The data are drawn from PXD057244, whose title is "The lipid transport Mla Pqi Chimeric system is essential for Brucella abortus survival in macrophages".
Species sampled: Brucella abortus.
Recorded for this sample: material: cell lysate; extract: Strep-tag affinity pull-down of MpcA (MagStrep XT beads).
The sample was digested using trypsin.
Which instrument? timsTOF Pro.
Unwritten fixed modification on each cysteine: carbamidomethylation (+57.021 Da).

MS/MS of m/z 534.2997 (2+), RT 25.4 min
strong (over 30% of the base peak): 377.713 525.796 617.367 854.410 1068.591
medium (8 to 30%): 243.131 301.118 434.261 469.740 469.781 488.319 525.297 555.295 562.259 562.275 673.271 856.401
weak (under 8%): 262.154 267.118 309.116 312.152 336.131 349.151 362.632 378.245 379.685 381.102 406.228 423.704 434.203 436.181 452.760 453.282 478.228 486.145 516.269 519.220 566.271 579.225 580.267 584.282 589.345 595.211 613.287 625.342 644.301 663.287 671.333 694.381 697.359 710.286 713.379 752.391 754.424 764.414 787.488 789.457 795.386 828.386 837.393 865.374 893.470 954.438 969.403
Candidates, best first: {"EALHELLSR": "firm"}
PTMs: none; Formula: C46H78N14O15; Precursor mass error: +7.2 ppm; Matched intensity: 28%; Backbone bonds with an ion: 7 of 8; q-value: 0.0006; Source protein: Dihydroorotate dehydrogenase (quinone) (pyrD, Q57F47); Neutral mass: 1066.585 Da; Stretches of unproven order: none
What each peak is:
| m/z | ion |
|---|---|
| 262.15 | y2+ |
| 377.71 | y6++ |
| 434.26 | y7++ |
| 469.78 | y8++ |
| 488.32 | y4+ |
| 525.30 | p-H2O++ |
| 562.26 | b5-H2O+ |
| 580.27 | b5+ |
| 617.37 | y5+ |
| 754.42 | y6+ |
| 893.47 | b8+ |